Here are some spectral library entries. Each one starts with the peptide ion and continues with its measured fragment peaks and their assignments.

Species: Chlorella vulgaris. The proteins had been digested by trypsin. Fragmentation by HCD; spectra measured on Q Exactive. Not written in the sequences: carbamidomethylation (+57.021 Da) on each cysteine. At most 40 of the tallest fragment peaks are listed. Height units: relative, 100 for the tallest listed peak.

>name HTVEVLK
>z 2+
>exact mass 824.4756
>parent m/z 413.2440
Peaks
101.071; 24 | 102.055; 9 <imm(E)> | 110.072; 100 <imm(H)> | 120.081; 51 | 129.102; 78 <y1-H2O> |
130.086; 48 <y1-NH3> | 136.076; 38 | 141.102; 9 | 143.118; 12 | 147.113; 56 <y1> |
155.118; 10 | 157.134; 16 | 173.128; 25 | 175.119; 29 | 185.165; 20 |
199.180; 29 | 200.139; 47 | 201.123; 11 | 219.150; 10 | 227.175; 20 |
239.114; 21 <b2> | 260.197; 13 <y2> | 284.125; 10 | 307.680; 10 | 404.242; 13 <p-H2O²⁺> |
416.264; 9 | 449.213; 12 <b4-H2O> | 467.224; 24 <b4> | 488.280; 9 | 501.266; 30 |
517.308; 14 | 548.282; 12 <b5-H2O> | 566.294; 16 <b5> | 579.286; 10 | 598.367; 16 |
600.335; 16 | 601.366; 30 | 614.353; 14 | 628.370; 11 | 688.427; 10 <y6>
//
Chance of being right: 0.99